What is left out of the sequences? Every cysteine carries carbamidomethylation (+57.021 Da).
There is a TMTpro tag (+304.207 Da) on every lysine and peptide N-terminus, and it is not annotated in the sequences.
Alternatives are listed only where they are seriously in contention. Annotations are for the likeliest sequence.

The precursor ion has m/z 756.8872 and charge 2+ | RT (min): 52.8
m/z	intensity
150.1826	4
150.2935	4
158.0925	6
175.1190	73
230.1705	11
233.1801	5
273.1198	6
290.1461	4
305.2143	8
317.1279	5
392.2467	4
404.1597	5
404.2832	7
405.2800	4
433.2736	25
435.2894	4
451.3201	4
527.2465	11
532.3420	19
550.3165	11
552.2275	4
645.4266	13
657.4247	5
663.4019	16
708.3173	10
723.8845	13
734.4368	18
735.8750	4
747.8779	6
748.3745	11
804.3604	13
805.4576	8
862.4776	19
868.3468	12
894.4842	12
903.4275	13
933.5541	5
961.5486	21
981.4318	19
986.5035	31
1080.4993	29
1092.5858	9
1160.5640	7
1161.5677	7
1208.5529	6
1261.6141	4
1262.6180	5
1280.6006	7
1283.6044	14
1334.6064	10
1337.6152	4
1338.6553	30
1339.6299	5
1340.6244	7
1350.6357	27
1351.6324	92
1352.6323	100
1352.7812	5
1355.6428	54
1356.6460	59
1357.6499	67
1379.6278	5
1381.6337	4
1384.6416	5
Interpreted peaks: 175.12 -> y1, 290.15 -> y2, 552.23 -> y4, 708.32 -> y6, 868.35 -> y7, 981.43 -> y8, 1080.50 -> y9, 433.27 -> b1, 532.34 -> b2, 645.43 -> b3, 805.46 -> b4, 862.48 -> b5, 961.55 -> b6, 1092.59 -> b7, 1338.66 -> b9, 158.09 -> y1-NH3, 273.12 -> y2-NH3, 404.16 -> y3-NH3, 405.28 -> a1, 933.55 -> a6, 747.88 -> prec-H2O 2+, 748.37 -> prec-NH3 2+, 317.13 -> int. CGV, 305.21 -> tag ion
Best candidate: QVLCGVMMDR
Estimated confidence: 99%
PTMs: only the fixed ones
Chemical formula: C56[13C]7H110N16[15N]2O18S3
Monoisotopic mass: 1511.7583 Da
Error: +1.0 ppm
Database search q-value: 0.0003
Protein match: Alpha-adducin (Add1, Q9QYC0)
Position in protein: 522-531
Protein's organism: Mus musculus
Observed mass: 1511.760 Da
Cleavage: one end was not made by the enzyme
Residues whose order the peaks leave open: none

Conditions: Species sampled: Mus musculus. Recorded for this sample: extract: streptavidin-enriched biotinylated proteins; fraction: fraction 7. Enzyme used for proteolysis: trypsin. Fragmentation was carried out by HCD.